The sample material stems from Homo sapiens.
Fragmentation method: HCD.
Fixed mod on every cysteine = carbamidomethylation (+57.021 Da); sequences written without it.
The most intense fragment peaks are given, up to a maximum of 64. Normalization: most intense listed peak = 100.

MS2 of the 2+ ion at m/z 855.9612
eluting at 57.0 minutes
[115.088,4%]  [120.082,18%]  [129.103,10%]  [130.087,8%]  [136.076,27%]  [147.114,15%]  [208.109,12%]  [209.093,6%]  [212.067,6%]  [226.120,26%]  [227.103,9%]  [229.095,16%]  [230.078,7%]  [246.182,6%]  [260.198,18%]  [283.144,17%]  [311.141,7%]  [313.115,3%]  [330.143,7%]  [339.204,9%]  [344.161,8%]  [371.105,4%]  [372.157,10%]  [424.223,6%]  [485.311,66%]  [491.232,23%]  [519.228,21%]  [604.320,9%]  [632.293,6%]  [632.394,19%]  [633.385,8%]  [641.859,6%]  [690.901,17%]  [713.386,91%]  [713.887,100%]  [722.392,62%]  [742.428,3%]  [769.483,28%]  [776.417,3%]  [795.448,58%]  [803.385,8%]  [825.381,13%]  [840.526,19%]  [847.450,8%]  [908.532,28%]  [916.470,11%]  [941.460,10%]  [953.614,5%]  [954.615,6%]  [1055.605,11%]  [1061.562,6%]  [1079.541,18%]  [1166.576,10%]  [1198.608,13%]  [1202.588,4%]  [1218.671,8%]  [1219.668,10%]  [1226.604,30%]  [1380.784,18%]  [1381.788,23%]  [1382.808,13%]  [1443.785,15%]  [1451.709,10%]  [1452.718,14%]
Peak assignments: 147.114 [y(1)], 260.198 [y(2)], 485.311 [y(4)], 795.448 [y(6)], 908.532 [y(7)], 1055.605 [y(8)], 1218.671 [y(9)], 1443.785 [y(11)], 722.392 [y(11)²⁺], 803.385 [b(6)], 916.470 [b(7)], 1079.541 [b(8)], 1226.604 [b(9)], 1451.709 [b(11)], 129.103 [y(1)-H2O], 130.087 [y(1)-NH3], 713.887 [y(11)-NH3²⁺], 1198.608 [a(9)], 847.450 [parent-NH3²⁺], 226.120 [internal QP], 283.144 [internal YF-CO], 311.141 [internal YF], 339.204 [internal PQI], 424.223 [internal YFI], 120.082 [imm F], 136.076 [imm Y], 1219.668 [y(9) iso1], 1452.718 [b(11) iso1]
Proposed peptides:
  (-17.03)-QRQPYFIYFPQIK, 99%
Mods: cyclisation to pyroglutamate on the N-terminus; Formula: C85H119N19O19; Precursor mass error: +8.7 ppm; Matched intensity: 58%; Cleavages seen: 9 of 12; Source protein: Abasic site processing protein HMCES (HMCES, Q96FZ2); Location: 136-148; Taxon: Homo sapiens; Neutral mass: 1709.908 Da